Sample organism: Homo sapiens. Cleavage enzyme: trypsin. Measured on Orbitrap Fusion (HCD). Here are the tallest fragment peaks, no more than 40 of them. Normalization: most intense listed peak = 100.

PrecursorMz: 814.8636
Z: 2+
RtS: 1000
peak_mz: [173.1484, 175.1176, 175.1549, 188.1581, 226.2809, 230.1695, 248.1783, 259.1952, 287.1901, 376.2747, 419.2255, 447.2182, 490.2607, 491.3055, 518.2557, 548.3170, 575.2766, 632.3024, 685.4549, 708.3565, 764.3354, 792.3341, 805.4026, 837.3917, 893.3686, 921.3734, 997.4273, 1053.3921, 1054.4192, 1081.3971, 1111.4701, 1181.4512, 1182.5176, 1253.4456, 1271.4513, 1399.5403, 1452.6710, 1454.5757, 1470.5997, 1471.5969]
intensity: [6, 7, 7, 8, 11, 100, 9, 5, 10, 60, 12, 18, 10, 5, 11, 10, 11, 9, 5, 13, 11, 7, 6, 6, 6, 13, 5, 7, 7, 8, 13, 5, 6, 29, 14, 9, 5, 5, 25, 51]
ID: [TMT6plex]-GC[Carbamidomethyl]AGGC[Carbamidomethyl]EC[Carbamidomethyl]GDK[TMT6plex] (confidence 99%)
Modifications: a TMT 6/10/11-plex tag on the N-terminus, carbamidomethylation on C2, carbamidomethylation on C6, carbamidomethylation on C8 and a TMT 6/10/11-plex tag on K11 | Calculated mass: 1627.7158 Da | Explained intensity: 66% | Protein: Protein Mis18-alpha (MIS18A, Q9NYP9) | Residues: 12-22 | Species: Homo sapiens | Neutral mass: 1627.713 Da
Ions assigned:
230.1695 → whole tag
259.1952 → a1
287.1901 → b1
376.2747 → y1
419.2255 → a2
447.2182 → b2
490.2607 → a3
491.3055 → y2
518.2557 → b3
548.3170 → y3
575.2766 → b4
632.3024 → b5
708.3565 → y4
764.3354 → a6
792.3341 → b6
837.3917 → y5
921.3734 → b7
997.4273 → y6
1081.3971 → b8
1111.4701 → y8
1182.5176 → y9
1253.4456 → b10